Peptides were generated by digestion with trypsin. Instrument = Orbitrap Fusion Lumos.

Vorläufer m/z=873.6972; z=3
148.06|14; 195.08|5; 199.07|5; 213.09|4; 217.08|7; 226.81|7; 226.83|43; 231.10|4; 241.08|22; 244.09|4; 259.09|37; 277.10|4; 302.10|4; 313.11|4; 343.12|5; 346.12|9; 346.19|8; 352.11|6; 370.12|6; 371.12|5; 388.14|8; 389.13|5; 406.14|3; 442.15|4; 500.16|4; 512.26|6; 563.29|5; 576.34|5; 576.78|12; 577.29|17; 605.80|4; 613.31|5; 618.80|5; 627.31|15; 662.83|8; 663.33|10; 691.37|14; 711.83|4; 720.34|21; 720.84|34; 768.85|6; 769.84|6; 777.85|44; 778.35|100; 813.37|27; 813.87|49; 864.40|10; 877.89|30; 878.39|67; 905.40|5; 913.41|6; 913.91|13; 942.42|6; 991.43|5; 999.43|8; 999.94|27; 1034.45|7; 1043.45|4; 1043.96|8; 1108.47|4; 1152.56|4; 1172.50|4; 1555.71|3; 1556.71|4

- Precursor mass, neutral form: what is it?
  That works out to 2618.070 Da: (m/z − 1.00728) × 3.

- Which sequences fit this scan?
  (+304.21)-RDDFANETADDAEAGDSEEEE
ID confidence: confident, 99%

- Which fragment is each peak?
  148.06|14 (y1); 195.08|5 (n/a); 199.07|5 (n/a); 213.09|4 (n/a); 217.08|7 (n/a); 226.81|7 (n/a); 226.83|43 (n/a); 231.10|4 (n/a); 241.08|22 (n/a); 244.09|4 (int. AGD); 259.09|37 (y2-H2O); 277.10|4 (y2); 302.10|4 (int. ADD); 313.11|4 (n/a); 343.12|5 (n/a); 346.12|9 (int. SEE); 346.19|8 (b3(2+)); 352.11|6 (n/a); 370.12|6 (n/a); 371.12|5 (n/a); 388.14|8 (y3-H2O); 389.13|5 (int. GDSE); 406.14|3 (y3); 442.15|4 (n/a); 500.16|4 (n/a); 512.26|6 (b6(2+)); 563.29|5 (n/a); 576.34|5 (b2); 576.78|12 (b7(2+)); 577.29|17 (b7(2+) 13C); 605.80|4 (n/a); 613.31|5 (n/a); 618.80|5 (b8-NH3(2+)); 627.31|15 (b8(2+)); 662.83|8 (b9(2+)); 663.33|10 (b9(2+) 13C); 691.37|14 (b3); 711.83|4 (b10-NH3(2+)); 720.34|21 (b10(2+)); 720.84|34 (b10(2+) 13C); 768.85|6 (b11-H2O(2+)); 769.84|6 (n/a); 777.85|44 (b11(2+)); 778.35|100 (n/a); 813.37|27 (b12(2+)); 813.87|49 (b12(2+) 13C); 864.40|10 (n/a); 877.89|30 (b13(2+)); 878.39|67 (n/a); 905.40|5 (n/a); 913.41|6 (b14(2+)); 913.91|13 (n/a); 942.42|6 (n/a); 991.43|5 (n/a); 999.43|8 (b16(2+)); 999.94|27 (n/a); 1034.45|7 (b17-NH3(2+)); 1043.45|4 (n/a); 1043.96|8 (n/a); 1108.47|4 (n/a); 1152.56|4 (b7); 1172.50|4 (n/a); 1555.71|3 (n/a); 1556.71|4 (n/a)

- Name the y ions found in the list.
  y1, y2 and y3.

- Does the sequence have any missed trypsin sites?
  1 missed, following R1.

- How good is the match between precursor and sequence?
  We calculate m/z 873.6973, so the error is -0.1 ppm.